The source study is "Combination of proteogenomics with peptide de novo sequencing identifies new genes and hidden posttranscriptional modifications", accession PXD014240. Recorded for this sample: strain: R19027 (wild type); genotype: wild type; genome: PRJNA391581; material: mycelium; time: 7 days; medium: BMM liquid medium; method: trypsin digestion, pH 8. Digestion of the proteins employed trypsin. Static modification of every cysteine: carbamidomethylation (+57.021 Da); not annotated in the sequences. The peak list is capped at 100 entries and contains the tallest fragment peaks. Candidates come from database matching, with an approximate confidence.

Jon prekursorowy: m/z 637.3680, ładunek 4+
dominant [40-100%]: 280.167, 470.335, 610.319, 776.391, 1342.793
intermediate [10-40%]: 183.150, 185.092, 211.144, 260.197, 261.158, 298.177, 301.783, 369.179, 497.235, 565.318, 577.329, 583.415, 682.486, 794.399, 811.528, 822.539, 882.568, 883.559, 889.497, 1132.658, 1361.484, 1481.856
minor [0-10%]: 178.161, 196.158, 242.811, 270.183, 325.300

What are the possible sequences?
  GPVDGAIPSIPSIPISYAEVLPILK (99%)

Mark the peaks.
260.20,y2
470.34,y4
583.42,y5
682.49,y6
811.53,y7
882.57,y8
1132.66,y10
1342.79,y12
369.18,b4
497.24,b6
610.32,b7
794.40,b9
776.39,b9-H2O
183.15,internal-IP-CO
185.09,internal-PS
211.14,internal-IP
280.17,internal-IPS-H2O
298.18,internal-IPS

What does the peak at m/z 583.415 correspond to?
m/z: 583.415 | Ion: y5 | Description: the last 5 residues (LPILK), charge 1+

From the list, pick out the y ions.
y2, y4, y5, y6, y7, y8, y10 and y12.